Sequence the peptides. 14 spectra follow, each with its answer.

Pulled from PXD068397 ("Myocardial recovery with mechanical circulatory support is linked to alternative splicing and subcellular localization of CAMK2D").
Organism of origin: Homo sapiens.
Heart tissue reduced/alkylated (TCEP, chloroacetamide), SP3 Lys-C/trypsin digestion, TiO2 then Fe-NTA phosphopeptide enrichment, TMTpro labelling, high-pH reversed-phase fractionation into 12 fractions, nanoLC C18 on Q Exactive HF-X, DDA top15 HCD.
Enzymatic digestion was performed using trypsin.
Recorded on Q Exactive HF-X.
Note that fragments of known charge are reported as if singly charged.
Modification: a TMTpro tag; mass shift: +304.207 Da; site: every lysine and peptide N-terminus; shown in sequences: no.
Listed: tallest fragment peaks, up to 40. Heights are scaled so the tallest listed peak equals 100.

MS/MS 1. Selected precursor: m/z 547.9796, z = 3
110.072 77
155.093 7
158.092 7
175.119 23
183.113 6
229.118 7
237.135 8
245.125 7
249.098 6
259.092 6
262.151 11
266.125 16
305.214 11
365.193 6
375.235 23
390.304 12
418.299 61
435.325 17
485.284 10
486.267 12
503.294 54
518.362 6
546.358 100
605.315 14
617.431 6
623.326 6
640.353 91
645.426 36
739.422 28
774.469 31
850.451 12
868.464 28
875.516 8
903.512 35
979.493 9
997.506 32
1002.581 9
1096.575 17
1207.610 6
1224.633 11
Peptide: LQVEEVHQLSR
Reliability: almost certain, 99%
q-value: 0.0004
Labelled peaks: 110.072 imm. H, 158.092 y1-NH3, 175.119 y1, 229.118 internal VE, 237.135 internal VH, 245.125 y2-NH3, 259.092 internal EE, 262.151 y2, 266.125 internal HQ, 305.214 intact tag, 365.193 internal VHQ, 375.235 y3, 390.304 a1, 418.299 b1, 485.284 y4-H2O, 486.267 y4-NH3, 503.294 y4, 518.362 a2, 546.358 b2, 617.431 a3, 623.326 y5-NH3, 640.353 y5, 645.426 b3, 739.422 y6, 774.469 b4, 850.451 y7-H2O, 868.464 y7, 875.516 a5, 903.512 b5, 979.493 y8-H2O, 997.506 y8, 1002.581 b6, 1096.575 y9, 1207.610 y10-NH3, 1224.633 y10

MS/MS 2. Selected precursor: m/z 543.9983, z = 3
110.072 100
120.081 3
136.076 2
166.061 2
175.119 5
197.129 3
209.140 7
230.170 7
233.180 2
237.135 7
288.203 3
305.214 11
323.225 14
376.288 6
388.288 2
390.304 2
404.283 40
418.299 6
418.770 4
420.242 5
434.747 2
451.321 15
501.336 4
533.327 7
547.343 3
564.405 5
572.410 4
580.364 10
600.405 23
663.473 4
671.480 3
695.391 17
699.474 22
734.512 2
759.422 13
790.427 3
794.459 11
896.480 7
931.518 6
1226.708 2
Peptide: VPVVHVDEK
Reliability: almost certain, 99%
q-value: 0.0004
Labelled peaks: 110.072 imm. H, 197.129 internal PV, 209.140 internal VH-CO, 237.135 internal VH, 305.214 intact tag, 376.288 a1, 404.283 b1, 418.770 b5^2, 451.321 y1, 501.336 b2, 572.410 a3, 580.364 y2, 600.405 b3, 671.480 a4, 695.391 y3, 699.474 b4, 794.459 y4, 931.518 y5, 1226.708 y8

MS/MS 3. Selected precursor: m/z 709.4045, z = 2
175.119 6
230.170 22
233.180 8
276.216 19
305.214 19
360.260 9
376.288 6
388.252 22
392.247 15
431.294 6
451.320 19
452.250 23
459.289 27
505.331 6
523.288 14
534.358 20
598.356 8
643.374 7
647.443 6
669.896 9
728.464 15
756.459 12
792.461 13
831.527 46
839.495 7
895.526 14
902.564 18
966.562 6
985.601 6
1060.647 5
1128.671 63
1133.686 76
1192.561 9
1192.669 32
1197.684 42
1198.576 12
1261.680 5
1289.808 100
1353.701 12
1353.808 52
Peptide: M(ox)APSIM(ox)K
Reliability: highly likely, 90%
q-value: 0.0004
Labelled peaks: 305.214 intact tag, 451.320 y1, 452.250 b1, 459.289 b2-CH4SO, 523.288 b2, 534.358 y2-CH4SO, 598.356 y2, 643.374 b4-CH4SO, 647.443 y3-CH4SO, 756.459 b5-CH4SO, 831.527 y5-CH4SO, 895.526 y5, 902.564 y6-CH4SO, 966.562 y6

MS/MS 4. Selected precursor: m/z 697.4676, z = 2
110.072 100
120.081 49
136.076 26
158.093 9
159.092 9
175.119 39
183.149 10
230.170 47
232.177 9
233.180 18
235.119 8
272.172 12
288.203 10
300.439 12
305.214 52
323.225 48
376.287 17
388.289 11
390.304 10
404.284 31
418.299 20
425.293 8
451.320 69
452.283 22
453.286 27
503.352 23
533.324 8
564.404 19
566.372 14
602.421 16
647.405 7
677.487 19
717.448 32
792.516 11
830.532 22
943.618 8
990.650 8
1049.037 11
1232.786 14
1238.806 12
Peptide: VVVDLLK
Reliability: almost certain, 99%
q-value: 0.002
Labelled peaks: 305.214 intact tag, 376.287 a1, 404.284 b1, 451.320 y1, 503.352 b2, 564.404 y2, 602.421 b3, 677.487 y3, 717.448 b4, 792.516 y4, 830.532 b5, 943.618 b6, 990.650 y6

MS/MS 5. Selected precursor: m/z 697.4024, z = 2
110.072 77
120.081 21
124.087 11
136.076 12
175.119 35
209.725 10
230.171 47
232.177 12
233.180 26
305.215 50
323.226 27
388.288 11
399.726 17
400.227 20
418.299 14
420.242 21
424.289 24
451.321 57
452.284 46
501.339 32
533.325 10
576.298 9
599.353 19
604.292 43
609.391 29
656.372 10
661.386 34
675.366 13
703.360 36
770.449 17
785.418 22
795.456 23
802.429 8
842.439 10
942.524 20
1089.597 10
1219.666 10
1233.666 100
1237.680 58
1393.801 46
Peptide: FFGEGTK
Reliability: almost certain, 99%
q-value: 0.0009
Labelled peaks: 120.081 imm. F, 305.215 intact tag, 424.289 a1, 451.321 y1, 452.284 b1, 599.353 b2, 609.391 y3, 656.372 b3, 785.418 b4, 795.456 y5, 842.439 b5, 942.524 y6, 1393.801 p

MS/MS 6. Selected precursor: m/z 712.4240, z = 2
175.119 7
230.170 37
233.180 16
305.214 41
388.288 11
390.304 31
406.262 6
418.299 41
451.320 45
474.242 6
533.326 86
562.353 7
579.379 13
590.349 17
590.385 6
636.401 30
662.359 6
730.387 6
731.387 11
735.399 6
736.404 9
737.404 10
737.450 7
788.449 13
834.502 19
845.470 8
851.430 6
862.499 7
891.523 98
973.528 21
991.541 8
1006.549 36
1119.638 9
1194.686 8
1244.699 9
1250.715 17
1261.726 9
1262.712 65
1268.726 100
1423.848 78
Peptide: IDGPTGQK
Reliability: almost certain, 99%
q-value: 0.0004
Labelled peaks: 305.214 intact tag, 390.304 a1, 418.299 b1, 451.320 y1, 533.326 b2, 562.353 a3, 579.379 y2, 590.349 b3, 636.401 y3, 737.450 y4, 788.449 b5, 834.502 y5, 845.470 b6, 891.523 y6, 973.528 b7, 1006.549 y7, 1423.848 p

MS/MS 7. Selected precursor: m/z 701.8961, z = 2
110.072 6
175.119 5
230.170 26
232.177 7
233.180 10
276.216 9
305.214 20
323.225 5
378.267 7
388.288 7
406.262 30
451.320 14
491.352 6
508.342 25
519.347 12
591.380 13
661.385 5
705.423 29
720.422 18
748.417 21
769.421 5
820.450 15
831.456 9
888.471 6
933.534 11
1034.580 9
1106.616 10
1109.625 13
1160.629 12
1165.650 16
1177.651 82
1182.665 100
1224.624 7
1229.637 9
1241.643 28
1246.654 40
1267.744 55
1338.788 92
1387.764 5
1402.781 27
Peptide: TIDNM(ox)GK
Reliability: highly likely, 90%
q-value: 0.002
Labelled peaks: 305.214 intact tag, 378.267 a1, 406.262 b1, 451.320 y1, 491.352 a2, 508.342 y2, 519.347 b2, 591.380 y3-CH4SO, 705.423 y4-CH4SO, 720.422 a4, 748.417 b4, 769.421 y4, 820.450 y5-CH4SO, 831.456 b5-CH4SO, 888.471 b6-CH4SO, 933.534 y6-CH4SO, 1402.781 p

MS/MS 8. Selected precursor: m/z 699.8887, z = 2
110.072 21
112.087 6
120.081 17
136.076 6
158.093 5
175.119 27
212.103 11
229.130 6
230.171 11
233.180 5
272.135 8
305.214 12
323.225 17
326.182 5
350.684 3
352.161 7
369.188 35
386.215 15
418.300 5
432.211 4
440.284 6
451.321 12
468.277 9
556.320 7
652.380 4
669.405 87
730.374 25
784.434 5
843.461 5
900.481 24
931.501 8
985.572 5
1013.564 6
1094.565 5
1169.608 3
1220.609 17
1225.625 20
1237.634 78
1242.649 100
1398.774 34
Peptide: YFDLGLPNR
Reliability: almost certain, 99%
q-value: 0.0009
Labelled peaks: 112.087 imm. R-NH3, 120.081 imm. F, 136.076 imm. Y, 158.093 y1-NH3, 175.119 y1, 212.103 internal PN, 272.135 y2-NH3, 305.214 intact tag, 369.188 y3-NH3, 386.215 y3, 440.284 a1, 468.277 b1, 556.320 y5, 652.380 y6-NH3, 669.405 y6, 730.374 b3, 784.434 y7, 843.461 b4, 900.481 b5, 931.501 y8, 985.572 a6, 1013.564 b6, 1398.774 p

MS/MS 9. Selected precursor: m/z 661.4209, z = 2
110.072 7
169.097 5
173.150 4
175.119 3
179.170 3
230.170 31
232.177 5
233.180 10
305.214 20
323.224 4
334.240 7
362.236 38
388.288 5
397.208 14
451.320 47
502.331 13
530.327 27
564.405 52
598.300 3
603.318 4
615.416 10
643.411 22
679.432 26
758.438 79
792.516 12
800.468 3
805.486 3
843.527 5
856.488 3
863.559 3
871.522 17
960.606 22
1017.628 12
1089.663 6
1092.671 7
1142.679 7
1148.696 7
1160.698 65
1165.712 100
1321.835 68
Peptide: GPALDIK
Reliability: almost certain, 99%
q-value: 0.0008
Labelled peaks: 169.097 internal PA, 305.214 intact tag, 334.240 a1, 362.236 b1, 397.208 internal PALD, 451.320 y1, 502.331 a3, 530.327 b3, 564.405 y2, 615.416 a4, 643.411 b4, 679.432 y3, 758.438 b5, 792.516 y4, 843.527 a6, 863.559 y5, 871.522 b6, 960.606 y6, 1321.835 p

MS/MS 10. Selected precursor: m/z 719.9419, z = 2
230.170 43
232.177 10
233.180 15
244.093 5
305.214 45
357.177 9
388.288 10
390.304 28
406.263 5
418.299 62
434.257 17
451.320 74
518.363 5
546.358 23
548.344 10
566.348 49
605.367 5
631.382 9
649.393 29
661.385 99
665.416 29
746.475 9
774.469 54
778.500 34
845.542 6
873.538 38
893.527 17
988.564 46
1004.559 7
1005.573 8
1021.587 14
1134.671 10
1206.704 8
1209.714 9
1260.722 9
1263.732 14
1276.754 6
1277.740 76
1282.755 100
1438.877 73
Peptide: LQDLVDK
Reliability: almost certain, 99%
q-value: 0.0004
Labelled peaks: 244.093 internal QD, 305.214 intact tag, 357.177 internal QDL, 390.304 a1, 418.299 b1, 451.320 y1, 518.363 a2, 546.358 b2, 566.348 y2, 661.385 b3, 665.416 y3, 746.475 a4, 774.469 b4, 778.500 y4, 845.542 a5, 873.538 b5, 893.527 y5, 988.564 b6, 1004.559 y6-NH3, 1021.587 y6, 1438.877 p

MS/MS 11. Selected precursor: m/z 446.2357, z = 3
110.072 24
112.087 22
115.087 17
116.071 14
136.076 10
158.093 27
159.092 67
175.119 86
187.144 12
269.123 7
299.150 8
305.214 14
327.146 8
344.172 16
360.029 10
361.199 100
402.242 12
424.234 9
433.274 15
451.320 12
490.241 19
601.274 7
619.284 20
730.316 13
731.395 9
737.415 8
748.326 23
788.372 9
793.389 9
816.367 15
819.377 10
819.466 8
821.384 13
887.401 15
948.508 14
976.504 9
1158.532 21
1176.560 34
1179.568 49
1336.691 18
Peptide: QREEEWR
Reliability: almost certain, 99%
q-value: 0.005
Labelled peaks: 112.087 imm. R-NH3, 158.093 y1-NH3, 159.092 imm. W, 175.119 y1, 305.214 intact tag, 344.172 y2-NH3, 361.199 y2, 424.234 b4^2, 433.274 b1, 490.241 y3, 601.274 y4-H2O, 619.284 y4, 730.316 y5-H2O, 748.326 y5, 887.401 y6-NH3, 948.508 a5, 976.504 b5, 1336.691 p

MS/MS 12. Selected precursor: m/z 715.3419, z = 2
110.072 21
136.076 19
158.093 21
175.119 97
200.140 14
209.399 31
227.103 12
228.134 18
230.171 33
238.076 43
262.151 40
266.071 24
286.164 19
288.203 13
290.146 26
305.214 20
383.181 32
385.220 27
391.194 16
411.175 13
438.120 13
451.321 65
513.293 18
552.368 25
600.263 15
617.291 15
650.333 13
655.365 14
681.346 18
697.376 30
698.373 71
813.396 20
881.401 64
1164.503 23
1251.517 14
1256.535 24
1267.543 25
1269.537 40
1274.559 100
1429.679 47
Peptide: EDTYPEESR
Reliability: almost certain, 99%
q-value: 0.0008
Labelled peaks: 136.076 imm. Y, 158.093 y1-NH3, 175.119 y1, 262.151 y2, 305.214 intact tag, 391.194 y3, 600.263 y5-NH3, 617.291 y5, 650.333 b3, 813.396 b4, 881.401 y7, 1429.679 p

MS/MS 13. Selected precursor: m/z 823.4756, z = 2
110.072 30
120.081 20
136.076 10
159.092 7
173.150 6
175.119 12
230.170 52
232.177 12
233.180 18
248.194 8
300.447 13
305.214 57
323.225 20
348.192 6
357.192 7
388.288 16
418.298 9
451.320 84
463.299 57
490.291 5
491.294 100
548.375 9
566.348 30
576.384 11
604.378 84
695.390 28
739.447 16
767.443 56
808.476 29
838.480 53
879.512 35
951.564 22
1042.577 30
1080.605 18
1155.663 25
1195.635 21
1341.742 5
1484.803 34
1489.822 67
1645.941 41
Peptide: WLYALEDK
Reliability: almost certain, 99%
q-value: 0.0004
Labelled peaks: 136.076 imm. Y, 159.092 imm. W, 305.214 intact tag, 348.192 internal LYA, 451.320 y1, 463.299 a1, 491.294 b1, 566.348 y2, 576.384 a2, 604.378 b2, 695.390 y3, 739.447 a3, 767.443 b3, 808.476 y4, 838.480 b4, 879.512 y5, 951.564 b5, 1042.577 y6, 1080.605 b6, 1155.663 y7, 1195.635 b7, 1645.941 p

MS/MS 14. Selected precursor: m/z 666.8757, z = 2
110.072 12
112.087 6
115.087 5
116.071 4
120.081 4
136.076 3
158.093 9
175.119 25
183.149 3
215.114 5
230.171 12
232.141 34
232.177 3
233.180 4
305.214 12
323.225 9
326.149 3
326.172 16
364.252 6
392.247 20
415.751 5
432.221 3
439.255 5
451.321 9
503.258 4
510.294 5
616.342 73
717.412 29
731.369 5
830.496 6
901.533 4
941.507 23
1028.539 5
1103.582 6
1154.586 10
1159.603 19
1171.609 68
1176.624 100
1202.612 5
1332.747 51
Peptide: SPLDLAAEGR
Reliability: almost certain, 99%
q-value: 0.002
Labelled peaks: 112.087 imm. R-NH3, 158.093 y1-NH3, 175.119 y1, 215.114 y2-NH3, 232.141 y2, 305.214 intact tag, 326.172 internal PLD, 364.252 a1, 392.247 b1, 432.221 y4, 439.255 internal PLDL, 503.258 y5, 510.294 internal PLDLA, 616.342 y6, 717.412 b4, 731.369 y7, 830.496 b5, 901.533 b6, 941.507 y9, 1332.747 p